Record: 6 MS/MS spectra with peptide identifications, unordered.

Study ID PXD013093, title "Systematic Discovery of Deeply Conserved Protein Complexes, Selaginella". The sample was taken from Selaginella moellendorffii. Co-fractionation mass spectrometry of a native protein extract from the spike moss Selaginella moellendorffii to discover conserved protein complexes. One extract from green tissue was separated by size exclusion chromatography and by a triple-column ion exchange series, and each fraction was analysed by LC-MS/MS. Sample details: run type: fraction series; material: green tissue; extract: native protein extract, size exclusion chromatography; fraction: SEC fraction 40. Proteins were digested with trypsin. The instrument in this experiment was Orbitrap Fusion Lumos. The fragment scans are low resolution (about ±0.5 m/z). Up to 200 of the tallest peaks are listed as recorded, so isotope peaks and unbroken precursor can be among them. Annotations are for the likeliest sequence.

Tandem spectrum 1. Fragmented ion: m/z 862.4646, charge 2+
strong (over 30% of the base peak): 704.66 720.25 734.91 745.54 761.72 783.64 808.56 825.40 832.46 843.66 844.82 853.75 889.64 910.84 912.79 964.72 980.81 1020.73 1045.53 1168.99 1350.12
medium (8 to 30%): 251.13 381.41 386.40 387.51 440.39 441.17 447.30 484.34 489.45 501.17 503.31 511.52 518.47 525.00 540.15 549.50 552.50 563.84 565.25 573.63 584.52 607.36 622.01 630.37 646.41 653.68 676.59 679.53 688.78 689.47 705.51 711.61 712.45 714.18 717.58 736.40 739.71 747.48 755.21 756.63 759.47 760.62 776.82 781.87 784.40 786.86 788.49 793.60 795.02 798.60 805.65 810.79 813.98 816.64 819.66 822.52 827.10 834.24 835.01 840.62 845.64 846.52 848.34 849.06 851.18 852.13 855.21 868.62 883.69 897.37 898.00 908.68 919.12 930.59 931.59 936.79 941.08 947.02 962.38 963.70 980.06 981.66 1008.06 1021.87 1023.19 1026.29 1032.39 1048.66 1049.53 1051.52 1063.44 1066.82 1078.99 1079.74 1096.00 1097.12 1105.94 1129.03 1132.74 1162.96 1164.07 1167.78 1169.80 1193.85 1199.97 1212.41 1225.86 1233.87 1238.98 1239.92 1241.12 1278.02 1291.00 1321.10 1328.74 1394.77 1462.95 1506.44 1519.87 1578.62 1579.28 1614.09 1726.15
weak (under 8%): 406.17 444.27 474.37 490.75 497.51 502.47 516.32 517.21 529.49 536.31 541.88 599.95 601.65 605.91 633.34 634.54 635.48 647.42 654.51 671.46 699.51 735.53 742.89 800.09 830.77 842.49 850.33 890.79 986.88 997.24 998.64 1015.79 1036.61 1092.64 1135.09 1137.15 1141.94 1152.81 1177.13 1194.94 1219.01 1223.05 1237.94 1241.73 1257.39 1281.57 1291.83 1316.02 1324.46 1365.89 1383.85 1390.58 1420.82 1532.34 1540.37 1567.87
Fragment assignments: {"447.30": "y5", "518.47": "y6", "529.49": "a6", "646.41": "y7", "647.42": "y7 isotope", "676.59": "a7", "704.66": "b7", "705.51": "b7 isotope", "745.54": "y8", "761.72": "b8", "816.64": "y9", "853.75": "prec-H2O++", "908.68": "b9", "963.70": "y10", "1020.73": "y11", "1021.87": "y11 isotope", "1167.78": "y12", "1238.98": "y13"}
What it could be:
- LAMVAAFGFAVQAAATGK, probability 0.90
Precursor error: +1.1 ppm
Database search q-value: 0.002

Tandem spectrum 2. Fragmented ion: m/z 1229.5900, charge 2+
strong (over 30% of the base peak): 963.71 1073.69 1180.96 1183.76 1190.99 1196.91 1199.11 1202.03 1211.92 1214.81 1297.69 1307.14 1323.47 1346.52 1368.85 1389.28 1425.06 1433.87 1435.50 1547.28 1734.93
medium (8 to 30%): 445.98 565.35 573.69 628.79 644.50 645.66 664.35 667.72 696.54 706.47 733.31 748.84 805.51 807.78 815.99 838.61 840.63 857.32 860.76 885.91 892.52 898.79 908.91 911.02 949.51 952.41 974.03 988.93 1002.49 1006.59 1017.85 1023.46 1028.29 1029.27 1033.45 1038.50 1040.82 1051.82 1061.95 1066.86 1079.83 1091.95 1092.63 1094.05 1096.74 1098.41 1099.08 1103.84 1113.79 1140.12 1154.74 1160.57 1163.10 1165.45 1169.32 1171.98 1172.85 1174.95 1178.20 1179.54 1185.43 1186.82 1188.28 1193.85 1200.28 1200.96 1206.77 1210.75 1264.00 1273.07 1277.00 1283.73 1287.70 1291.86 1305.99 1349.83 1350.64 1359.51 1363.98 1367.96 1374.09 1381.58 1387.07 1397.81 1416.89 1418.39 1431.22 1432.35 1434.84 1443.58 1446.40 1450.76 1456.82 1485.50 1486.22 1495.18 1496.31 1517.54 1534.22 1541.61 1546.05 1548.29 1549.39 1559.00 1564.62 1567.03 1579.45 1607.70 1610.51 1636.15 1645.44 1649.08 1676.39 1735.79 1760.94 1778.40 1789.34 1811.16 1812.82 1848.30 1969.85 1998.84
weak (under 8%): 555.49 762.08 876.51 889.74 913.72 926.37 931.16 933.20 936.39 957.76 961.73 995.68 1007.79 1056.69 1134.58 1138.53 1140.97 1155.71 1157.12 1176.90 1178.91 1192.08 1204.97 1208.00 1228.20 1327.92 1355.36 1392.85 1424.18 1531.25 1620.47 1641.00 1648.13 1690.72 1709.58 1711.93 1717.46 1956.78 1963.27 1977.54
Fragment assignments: {"696.54": "a7", "706.47": "b7-H2O", "805.51": "y8", "892.52": "y9", "963.71": "y10", "1190.99": "y12", "1192.08": "y12 isotope", "1305.99": "y13", "1349.83": "b13-H2O", "1367.96": "b13", "1433.87": "y14", "1434.84": "y14 isotope", "1567.03": "b15", "1648.13": "y16", "1734.93": "y17", "1735.79": "y17 isotope", "1848.30": "y18", "1963.27": "y19"}
What it could be:
- FSGGFDISTIQDVQASGNMSALGR, probability 0.90
Precursor error: +2.4 ppm
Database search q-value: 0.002

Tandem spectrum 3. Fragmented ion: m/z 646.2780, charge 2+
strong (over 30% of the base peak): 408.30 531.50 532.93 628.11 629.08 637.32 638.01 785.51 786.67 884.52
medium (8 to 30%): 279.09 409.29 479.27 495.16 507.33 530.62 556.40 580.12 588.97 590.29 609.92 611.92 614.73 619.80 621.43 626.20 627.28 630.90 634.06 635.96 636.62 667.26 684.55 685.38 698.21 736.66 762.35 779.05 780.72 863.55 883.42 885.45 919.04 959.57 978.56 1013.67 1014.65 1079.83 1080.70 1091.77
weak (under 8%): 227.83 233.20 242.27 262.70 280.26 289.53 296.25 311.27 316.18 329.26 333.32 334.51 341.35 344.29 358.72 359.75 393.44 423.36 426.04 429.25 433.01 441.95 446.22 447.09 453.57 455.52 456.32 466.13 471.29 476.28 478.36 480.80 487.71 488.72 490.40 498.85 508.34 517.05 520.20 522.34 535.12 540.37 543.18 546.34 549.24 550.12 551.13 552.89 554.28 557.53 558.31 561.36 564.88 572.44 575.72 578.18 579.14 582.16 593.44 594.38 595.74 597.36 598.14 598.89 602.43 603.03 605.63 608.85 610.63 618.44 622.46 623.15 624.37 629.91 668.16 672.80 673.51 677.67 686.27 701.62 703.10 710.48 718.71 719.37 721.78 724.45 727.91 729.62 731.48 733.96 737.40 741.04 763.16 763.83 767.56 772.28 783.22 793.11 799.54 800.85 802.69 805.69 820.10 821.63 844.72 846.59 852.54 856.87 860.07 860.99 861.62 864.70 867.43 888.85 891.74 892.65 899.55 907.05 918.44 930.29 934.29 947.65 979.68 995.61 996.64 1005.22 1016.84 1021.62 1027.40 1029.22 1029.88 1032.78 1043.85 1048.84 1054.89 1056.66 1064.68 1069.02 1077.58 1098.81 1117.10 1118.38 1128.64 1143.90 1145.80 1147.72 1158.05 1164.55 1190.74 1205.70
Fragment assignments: {"279.09": "b2", "408.30": "b3", "409.29": "y3", "479.27": "a4", "507.33": "b4", "508.34": "b4 isotope", "556.40": "y4", "557.53": "y4 isotope", "590.29": "b5-H2O", "637.32": "prec-H2O++", "684.55": "y5", "719.37": "b6-NH3", "785.51": "y6", "786.67": "y6 isotope", "883.42": "b7", "884.52": "y7", "885.45": "y7 isotope", "995.61": "y8-H2O", "1013.67": "y8", "1014.65": "y8 isotope"}
What it could be:
- YDEVTQFM(+15.99)DK, probability 0.99
Precursor error: -1.8 ppm
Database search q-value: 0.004

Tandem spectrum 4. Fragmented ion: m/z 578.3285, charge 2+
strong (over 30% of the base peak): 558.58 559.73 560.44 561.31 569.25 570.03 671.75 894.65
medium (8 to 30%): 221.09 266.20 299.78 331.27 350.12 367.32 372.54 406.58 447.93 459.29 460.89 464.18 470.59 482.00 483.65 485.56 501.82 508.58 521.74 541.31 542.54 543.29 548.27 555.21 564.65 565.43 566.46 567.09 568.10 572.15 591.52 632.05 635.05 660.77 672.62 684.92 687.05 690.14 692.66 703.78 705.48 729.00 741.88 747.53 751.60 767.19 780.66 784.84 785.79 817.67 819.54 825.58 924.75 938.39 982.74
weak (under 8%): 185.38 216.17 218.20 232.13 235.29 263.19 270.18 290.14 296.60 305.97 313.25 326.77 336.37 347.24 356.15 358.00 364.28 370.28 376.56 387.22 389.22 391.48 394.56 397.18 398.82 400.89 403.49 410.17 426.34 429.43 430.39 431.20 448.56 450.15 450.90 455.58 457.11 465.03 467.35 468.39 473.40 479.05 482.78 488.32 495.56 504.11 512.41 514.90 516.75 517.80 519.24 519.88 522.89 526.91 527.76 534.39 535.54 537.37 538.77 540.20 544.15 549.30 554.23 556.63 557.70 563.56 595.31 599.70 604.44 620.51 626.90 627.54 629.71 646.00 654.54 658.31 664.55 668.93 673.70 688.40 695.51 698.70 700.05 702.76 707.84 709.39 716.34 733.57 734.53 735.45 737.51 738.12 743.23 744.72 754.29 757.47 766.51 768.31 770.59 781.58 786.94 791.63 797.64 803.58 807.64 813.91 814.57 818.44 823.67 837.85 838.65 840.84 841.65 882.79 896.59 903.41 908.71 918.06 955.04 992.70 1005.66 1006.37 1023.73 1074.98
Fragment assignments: {"372.54": "b4", "485.56": "b5", "558.58": "y5", "569.25": "prec-H2O++", "671.75": "y6", "672.62": "y6 isotope", "784.84": "y7", "785.79": "y7 isotope", "825.58": "b8", "924.75": "b9"}
What it could be:
- DGAQILQVVGR, probability 0.95
Precursor error: +1.4 ppm
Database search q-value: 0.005
Taxon: Selaginella moellendorffii

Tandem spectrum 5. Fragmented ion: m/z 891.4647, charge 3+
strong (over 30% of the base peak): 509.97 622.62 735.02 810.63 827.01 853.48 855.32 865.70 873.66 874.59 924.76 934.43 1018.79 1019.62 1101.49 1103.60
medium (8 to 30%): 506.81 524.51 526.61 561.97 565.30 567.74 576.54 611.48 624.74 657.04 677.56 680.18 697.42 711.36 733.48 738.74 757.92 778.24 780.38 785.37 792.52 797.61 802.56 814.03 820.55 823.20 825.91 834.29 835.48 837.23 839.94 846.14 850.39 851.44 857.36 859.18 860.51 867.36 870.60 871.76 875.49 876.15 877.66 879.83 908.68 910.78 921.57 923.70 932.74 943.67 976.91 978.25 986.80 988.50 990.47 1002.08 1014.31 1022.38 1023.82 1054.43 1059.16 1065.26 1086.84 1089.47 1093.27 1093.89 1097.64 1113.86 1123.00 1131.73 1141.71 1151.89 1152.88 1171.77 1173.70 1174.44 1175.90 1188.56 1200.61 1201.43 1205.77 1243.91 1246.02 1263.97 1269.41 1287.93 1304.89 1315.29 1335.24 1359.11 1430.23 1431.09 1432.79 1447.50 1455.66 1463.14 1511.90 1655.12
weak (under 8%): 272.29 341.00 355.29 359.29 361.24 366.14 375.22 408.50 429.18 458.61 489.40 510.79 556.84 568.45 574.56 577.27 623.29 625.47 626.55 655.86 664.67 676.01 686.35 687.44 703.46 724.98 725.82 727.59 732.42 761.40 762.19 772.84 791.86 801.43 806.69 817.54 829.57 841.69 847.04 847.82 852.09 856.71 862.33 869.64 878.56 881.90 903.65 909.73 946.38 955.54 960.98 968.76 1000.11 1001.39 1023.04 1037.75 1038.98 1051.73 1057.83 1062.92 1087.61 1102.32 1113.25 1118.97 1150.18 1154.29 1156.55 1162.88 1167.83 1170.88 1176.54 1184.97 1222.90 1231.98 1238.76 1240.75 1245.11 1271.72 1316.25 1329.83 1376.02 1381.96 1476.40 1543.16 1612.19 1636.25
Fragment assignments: {"509.97": "y10++", "622.62": "y12++", "677.56": "y7", "680.18": "y13++", "697.42": "b7", "810.63": "b8", "903.65": "y9-H2O", "921.57": "y9", "923.70": "b9", "1018.79": "y10", "1019.62": "y10 isotope", "1151.89": "b11", "1171.77": "b22++", "1243.91": "y12", "1263.97": "b24++", "1655.12": "b15"}
What it could be:
- VIAEGVQLLVEYDPQPPFDSGSLAK, probability 0.90
Precursor error: -0.8 ppm
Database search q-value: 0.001
Taxon: Selaginella moellendorffii

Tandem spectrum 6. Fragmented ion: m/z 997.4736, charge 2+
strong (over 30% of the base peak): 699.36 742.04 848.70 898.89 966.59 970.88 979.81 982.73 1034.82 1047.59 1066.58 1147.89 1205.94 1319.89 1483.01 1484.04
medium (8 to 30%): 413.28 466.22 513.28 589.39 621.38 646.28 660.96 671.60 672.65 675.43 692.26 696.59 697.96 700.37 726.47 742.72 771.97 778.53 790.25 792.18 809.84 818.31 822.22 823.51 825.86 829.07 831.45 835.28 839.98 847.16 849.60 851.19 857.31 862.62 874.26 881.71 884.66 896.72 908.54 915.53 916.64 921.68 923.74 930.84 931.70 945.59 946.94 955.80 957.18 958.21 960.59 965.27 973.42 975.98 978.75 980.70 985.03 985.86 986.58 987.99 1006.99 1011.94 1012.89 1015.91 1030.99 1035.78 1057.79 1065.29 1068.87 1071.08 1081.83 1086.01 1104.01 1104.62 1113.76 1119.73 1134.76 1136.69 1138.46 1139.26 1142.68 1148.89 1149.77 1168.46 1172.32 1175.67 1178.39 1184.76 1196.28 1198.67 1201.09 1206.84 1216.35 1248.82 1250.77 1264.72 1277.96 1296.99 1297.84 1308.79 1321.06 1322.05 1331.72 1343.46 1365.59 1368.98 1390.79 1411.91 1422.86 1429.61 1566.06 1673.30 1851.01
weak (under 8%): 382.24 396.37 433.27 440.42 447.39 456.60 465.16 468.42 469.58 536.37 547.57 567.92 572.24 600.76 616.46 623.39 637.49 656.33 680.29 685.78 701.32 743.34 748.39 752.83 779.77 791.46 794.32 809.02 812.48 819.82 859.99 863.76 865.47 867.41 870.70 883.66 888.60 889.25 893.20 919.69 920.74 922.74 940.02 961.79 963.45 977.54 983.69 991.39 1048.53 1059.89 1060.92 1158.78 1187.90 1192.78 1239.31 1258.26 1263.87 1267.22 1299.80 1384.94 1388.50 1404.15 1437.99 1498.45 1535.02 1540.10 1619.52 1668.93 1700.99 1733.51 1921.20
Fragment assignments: {"396.37": "b4-NH3", "413.28": "b4", "600.76": "y5", "671.60": "y6", "675.43": "b6", "742.04": "y13++", "960.59": "b9", "1034.82": "y9", "1035.78": "y9 isotope", "1047.59": "b10", "1048.53": "b10 isotope", "1147.89": "y10", "1148.89": "y10 isotope", "1158.78": "b11-H2O", "1319.89": "y12", "1321.06": "y12 isotope", "1483.01": "y13"}
What it could be:
- (-17.03)-QGDEVYGDISEFALDKPK, probability 0.85
Precursor error: +0.5 ppm
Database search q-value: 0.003